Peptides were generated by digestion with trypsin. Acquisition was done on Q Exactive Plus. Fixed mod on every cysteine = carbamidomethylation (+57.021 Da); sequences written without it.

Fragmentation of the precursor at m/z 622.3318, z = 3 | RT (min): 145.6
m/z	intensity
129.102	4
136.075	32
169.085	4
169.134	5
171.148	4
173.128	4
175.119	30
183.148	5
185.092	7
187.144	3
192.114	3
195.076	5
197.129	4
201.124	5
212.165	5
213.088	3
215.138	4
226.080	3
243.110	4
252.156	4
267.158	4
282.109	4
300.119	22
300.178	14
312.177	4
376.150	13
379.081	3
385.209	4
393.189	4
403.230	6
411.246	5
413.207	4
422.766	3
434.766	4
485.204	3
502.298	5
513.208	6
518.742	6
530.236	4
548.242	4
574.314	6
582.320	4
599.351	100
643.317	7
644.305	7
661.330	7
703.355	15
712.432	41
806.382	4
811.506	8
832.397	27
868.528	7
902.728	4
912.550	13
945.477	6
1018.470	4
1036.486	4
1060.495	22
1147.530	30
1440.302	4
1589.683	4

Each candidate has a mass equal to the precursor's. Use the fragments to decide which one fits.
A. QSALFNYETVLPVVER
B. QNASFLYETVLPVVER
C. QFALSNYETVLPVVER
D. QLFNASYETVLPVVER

Candidate B: QNASFLYETVLPVVER. Matched b and y ions: 9 for A, 11 for B, 9 for C and 9 for D.

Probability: 99%
What each peak is: 175.119 = y1; 403.230 = y3; 502.298 = y4; 599.351 = y5; 300.178 = y5++; 712.432 = y6; 811.506 = y7; 912.550 = y8; 243.110 = b2; 548.242 = b5; 661.330 = b6; 582.320 = y5-NH3; 226.080 = b2-NH3; 530.236 = b5-H2O; 643.317 = b6-H2O; 644.305 = b6-NH3; 806.382 = b7-H2O; 169.134 = internal PV-CO; 173.128 = internal TV-CO; 197.129 = internal PV; 201.124 = internal TV; 136.075 = Y immonium